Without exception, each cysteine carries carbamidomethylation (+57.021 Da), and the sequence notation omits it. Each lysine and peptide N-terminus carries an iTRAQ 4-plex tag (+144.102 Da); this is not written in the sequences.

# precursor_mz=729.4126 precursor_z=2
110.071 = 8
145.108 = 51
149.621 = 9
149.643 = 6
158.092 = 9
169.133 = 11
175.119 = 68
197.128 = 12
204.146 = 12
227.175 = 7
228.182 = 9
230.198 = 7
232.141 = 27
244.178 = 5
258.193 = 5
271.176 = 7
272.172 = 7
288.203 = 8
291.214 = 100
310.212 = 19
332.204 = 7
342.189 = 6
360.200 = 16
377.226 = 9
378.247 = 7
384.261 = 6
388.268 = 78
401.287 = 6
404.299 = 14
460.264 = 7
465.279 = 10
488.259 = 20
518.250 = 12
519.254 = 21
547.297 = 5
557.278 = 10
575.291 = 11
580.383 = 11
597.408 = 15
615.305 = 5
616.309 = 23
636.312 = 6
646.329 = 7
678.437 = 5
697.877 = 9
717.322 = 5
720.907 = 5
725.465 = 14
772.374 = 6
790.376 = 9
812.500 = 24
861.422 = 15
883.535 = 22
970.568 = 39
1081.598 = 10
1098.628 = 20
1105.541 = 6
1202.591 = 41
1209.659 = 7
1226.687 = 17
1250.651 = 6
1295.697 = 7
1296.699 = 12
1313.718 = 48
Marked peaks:
- y1, 175.119
- y2, 288.203
- y3, 401.287
- y5, 597.408
- y7, 725.465
- y8, 812.500
- y9, 883.535
- y10, 970.568
- y11, 1098.628
- y12, 1226.687
- b1, 232.141
- b2, 360.200
- b3, 488.259
- b4, 575.291
- b5, 646.329
- b7, 790.376
- b8, 861.422
- y1-NH3, 158.092
- y2-NH3, 271.176
- y3-NH3, 384.261
- y5-NH3, 580.383
- y11-NH3, 1081.598
- y12-NH3, 1209.659
- b2-H2O, 342.189
- b4-H2O, 557.278
- b7-H2O, 772.374
- a1, 204.146
- a2, 332.204
- a3, 460.264
- a4, 547.297
- parent-NH3(2+), 720.907
- internal-PV-CO, 169.133
- internal-PV, 197.128
- internal-LL, 227.175
- internal-PVL, 310.212
- tag ion, 145.108
Suggested sequence: SQQSASGAPVLLR 0.99
Mods: only the fixed ones
Theoretical neutral mass: 1456.8120 Da
Error: -0.9 ppm
Intensity explained: 53%
Bond coverage: 11 of 12
Source protein: Persulfide dioxygenase ETHE1, mitochondrial (Ethe1, Q9DCM0)
Organism: Mus musculus
Measured neutral mass: 1456.811 Da
Peptide ends: one end was not made by the enzyme

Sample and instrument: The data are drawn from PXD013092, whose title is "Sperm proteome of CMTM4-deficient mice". The biological material was derived from Mus musculus. Proteolysis: trypsin. Instrument = Q Exactive.